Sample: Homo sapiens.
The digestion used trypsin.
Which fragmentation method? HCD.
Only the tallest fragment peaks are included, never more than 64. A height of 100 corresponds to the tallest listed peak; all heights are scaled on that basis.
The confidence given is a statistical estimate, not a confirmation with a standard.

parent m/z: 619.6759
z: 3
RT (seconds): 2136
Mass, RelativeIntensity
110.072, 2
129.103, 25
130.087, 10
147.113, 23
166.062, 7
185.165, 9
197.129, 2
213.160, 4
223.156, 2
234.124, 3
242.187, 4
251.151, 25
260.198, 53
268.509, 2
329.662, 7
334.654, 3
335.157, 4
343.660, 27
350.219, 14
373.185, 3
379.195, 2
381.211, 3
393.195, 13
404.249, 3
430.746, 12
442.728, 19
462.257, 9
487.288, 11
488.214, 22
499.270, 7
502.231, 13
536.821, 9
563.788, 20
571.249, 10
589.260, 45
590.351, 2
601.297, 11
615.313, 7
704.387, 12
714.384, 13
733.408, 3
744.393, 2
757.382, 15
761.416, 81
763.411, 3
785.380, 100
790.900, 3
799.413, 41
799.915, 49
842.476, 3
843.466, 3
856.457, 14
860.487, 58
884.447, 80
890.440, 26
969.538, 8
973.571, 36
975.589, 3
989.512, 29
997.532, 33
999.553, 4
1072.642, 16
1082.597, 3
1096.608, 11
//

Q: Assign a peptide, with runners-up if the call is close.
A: RTDDTPVVLVGNKSDLK (0.99)

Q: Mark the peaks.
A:
* 147.113 = y1
* 260.198 = y2
* 462.257 = y4
* 590.351 = y5
* 704.387 = y6
* 761.416 = y7
* 381.211 = y7++
* 860.487 = y8
* 430.746 = y8++
* 973.571 = y9
* 487.288 = y9++
* 1072.642 = y10
* 536.821 = y10++
* 373.185 = b3
* 488.214 = b4
* 589.260 = b5
* 343.660 = b6++
* 785.380 = b7
* 393.195 = b7++
* 884.447 = b8
* 442.728 = b8++
* 997.532 = b9
* 499.270 = b9++
* 1096.608 = b10
* 799.413 = b15++
* 129.103 = y1-H2O
* 130.087 = y1-NH3
* 242.187 = y2-H2O
* 744.393 = y7-NH3
* 842.476 = y8-H2O
* 843.466 = y8-NH3
* 571.249 = b5-H2O
* 334.654 = b6-H2O++
* 790.900 = b15-NH3++
* 757.382 = a7
* 856.457 = a8
* 969.538 = a9
* 185.165 = internal VL-CO
* 197.129 = internal PV
* 213.160 = internal VL
* 799.915 = b15++ M+1

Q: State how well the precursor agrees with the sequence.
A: The mass error is +3.0 ppm, as the calculated m/z is 619.6741.

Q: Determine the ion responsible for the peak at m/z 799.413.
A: Peak at m/z 799.413, assigned b15++: the first 15 residues (RTDDTPVVLVGNKSD), charge 2+.

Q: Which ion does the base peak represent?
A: The ion b7 accounts for m/z 785.380: the first 7 residues (RTDDTPV), charge 1+.